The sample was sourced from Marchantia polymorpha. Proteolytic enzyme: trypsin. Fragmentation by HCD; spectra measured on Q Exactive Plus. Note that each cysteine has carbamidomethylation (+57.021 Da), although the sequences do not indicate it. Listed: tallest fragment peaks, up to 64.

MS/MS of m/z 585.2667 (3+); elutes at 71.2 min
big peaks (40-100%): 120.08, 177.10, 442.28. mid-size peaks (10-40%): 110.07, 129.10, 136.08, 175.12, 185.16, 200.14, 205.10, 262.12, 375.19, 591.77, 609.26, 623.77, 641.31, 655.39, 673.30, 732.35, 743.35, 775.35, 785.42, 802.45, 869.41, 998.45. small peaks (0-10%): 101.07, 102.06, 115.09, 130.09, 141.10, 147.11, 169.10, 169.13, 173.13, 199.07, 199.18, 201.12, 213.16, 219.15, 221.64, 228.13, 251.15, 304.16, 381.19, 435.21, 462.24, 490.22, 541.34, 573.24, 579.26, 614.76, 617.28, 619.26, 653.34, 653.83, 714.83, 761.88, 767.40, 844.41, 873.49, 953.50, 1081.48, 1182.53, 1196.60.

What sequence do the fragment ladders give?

Since the precursor at m/z 585.2667 has charge 3+, its neutral mass is 1752.778 Da.

For the y series, read from the C-terminus and start from water plus a proton (19.018):
y1 175.12: +156.10 = R
y2 304.16: +129.04 = E
y3 375.19: +71.03 = A
y4 490.22: +115.03 = D
y5 619.26: +129.04 = E
y6 732.35: +113.09 = L/I
y7 869.41: +137.06 = H
y8 998.45: +129.04 = E
Beyond the last y ion, up to the whole peptide (MH+): 755.34 = a stretch of undetermined residues

b ions in order from the N-terminus, measured from a proton (1.007):
b2 205.10: +204.09 = perhaps F + G (order unknown)
b3 262.12: +57.02 = G

Across the two ladders, b 262.12 to the complement of y 998.45: 494.22 = a stretch of undetermined residues

That gives [204.09]G[494.22]EHLEDAER; these steps do not settle the rest. I and L are not distinguished.

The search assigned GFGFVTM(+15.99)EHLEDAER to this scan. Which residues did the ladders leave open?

- GF: calculated 204.090, observed 204.09
- FVTM(+15.99): calculated 494.220, observed 494.22
Calculated mass 1752.778 Da; observed 1752.778 Da.

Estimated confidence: 0.99
Annotated peaks: 102.06 = Imm-E, 110.07 = Imm-H, 120.08 = Imm-F, 173.13 = int(VT-CO), 175.12 = y1, 177.10 = a2, 201.12 = int(VT), 205.10 = b2, 251.15 = int(HL), 262.12 = b3, 304.16 = y2, 375.19 = y3, 435.21 = y7^2, 490.22 = y4, 573.24 = y9^2, 579.26 = precursor-H2O^3, 591.77 = y10-CH4SO^2, 614.76 = y10-H2O^2, 619.26 = y5, 623.77 = y10^2, 641.31 = y11-CH4SO^2, 673.30 = y11^2, 732.35 = y6, 743.35 = y13-CH4SO^2, 775.35 = y13^2, 869.41 = y7, 998.45 = y8, 1081.48 = y9-CH4SO, 1182.53 = y10-CH4SO